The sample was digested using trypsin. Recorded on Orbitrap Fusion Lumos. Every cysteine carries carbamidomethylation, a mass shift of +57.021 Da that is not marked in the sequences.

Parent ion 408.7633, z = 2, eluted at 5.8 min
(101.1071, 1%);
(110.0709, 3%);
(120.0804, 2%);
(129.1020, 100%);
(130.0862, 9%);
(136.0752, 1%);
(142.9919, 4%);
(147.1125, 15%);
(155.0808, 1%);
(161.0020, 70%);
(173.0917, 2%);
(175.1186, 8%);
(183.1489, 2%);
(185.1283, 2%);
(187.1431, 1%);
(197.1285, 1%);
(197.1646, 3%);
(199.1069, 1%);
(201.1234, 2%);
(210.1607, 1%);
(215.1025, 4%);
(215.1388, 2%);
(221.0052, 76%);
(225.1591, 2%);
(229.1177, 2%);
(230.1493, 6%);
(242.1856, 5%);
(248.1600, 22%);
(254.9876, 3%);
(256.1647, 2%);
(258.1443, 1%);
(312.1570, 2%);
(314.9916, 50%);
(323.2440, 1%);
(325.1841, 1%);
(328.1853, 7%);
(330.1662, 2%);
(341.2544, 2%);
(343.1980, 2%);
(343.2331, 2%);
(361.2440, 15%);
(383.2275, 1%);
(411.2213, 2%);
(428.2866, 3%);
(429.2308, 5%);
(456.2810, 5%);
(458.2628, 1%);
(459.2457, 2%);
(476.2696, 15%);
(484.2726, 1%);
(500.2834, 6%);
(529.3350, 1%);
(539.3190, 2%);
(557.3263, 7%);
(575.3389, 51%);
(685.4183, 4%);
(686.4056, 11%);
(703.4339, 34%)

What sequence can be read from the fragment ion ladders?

Precursor m/z = 408.7633, charge = 2+, neutral mass = 815.512 Da.

Stepping through the y ions from the C-terminus, beginning from water plus a proton (19.018):
y1 147.1125: +128.0947 = K
y2 248.1600: +101.0475 = T
y3 361.2440: +113.0840 = L/I
y4 476.2696: +115.0256 = D
y5 575.3389: +99.0693 = V
y6 703.4339: +128.0950 = K
Last y ion to whole peptide (MH+): 113.09 = L/I

b ladder (N-terminus first), start = proton (1.007):
b2 242.1856: +241.1783 = perhaps K + L/I (order unknown)
b3 341.2544: +99.0688 = V
b4 456.2810: +115.0266 = D
Beyond the last b ion, up to the whole peptide (MH+, less water): 342.23 = unidentified residues

Match: LKVDLTK, calculated mass 815.512 Da. The masses do not tell L from I, so that choice is not read from the ladders.

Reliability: almost certain
Fragment assignments:
ion	m/z
immonium K	101.11
y1-H2O	129.10
y1-NH3	130.09
y1	147.11
b2-NH3	225.16
y2-H2O	230.15
b2	242.19
y2	248.16
int. DLT-H2O	312.16
b3-H2O	323.24
int. VDL	328.19
int. DLT	330.17
b3	341.25
int. KVD	343.20
y3-H2O	343.23
y3	361.24
a4	428.29
int. VDLT	429.23
b4	456.28
y4-H2O	458.26
y4-NH3	459.25
y4	476.27
y5-H2O	557.33
y5	575.34
y6-H2O	685.42
y6-NH3	686.41
y6	703.43